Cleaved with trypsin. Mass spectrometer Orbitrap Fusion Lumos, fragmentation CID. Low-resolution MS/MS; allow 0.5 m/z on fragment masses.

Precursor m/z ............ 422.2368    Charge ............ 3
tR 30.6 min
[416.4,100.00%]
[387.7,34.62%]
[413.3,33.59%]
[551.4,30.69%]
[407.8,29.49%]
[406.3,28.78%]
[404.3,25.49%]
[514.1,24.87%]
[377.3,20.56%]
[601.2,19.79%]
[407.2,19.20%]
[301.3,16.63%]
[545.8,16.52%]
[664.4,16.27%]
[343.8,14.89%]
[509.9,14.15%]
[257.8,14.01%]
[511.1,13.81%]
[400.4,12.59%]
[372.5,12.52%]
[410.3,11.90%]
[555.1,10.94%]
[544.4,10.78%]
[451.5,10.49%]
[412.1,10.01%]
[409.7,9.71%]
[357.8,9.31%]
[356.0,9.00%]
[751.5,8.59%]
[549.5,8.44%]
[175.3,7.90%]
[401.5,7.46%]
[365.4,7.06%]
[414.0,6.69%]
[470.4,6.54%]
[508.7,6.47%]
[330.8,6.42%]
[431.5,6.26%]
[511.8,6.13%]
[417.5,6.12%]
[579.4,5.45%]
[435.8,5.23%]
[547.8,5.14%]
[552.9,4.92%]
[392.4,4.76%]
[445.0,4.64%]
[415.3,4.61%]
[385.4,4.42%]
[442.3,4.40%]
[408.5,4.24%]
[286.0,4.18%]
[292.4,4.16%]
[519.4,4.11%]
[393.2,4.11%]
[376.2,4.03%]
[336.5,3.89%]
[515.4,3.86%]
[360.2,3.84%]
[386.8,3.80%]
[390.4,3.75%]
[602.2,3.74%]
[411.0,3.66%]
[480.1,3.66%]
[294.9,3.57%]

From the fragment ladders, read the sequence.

Precursor m/z 422.2368, charge 3+, neutral mass 1263.689 Da.

y ladder, starting at 19.018 for water plus a proton, read from the C-terminus:
y ion 377.3: +358.3 = an unresolved gap
y ion 514.1: +136.8 = H
y ion 601.2: +87.1 = S
MH+ - last y ion: 663.5 = an unresolved gap

b series, read from the N-terminus, starting from a proton (1.007):
b1 404.3: +403.3 = V with the terminal +304.21
b2 551.4: +147.1 = F
b3 664.4: +113.0 = L/I
b4 751.5: +87.1 = S

What the steps support is [TMTpro]-VFLSH(358.3 Da); they leave the rest open. Mass does not tell L from I, so L stands for either.

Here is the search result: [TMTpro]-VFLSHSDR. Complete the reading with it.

SDR accounts for the 358.3 gap (calc. 358.160).
Peptide mass: 1263.690 Da (calculated).

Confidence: 99%
Labelled peaks: 377.3 y3 | 514.1 y4 | 257.8 y4^2 | 601.2 y5 | 301.3 y5^2 | 357.8 y6^2 | 404.3 b1 | 551.4 b2 | 664.4 b3 | 751.5 b4 | 545.8 b7^2 | 416.4 parent-H2O^3 | 602.2 y5 isotope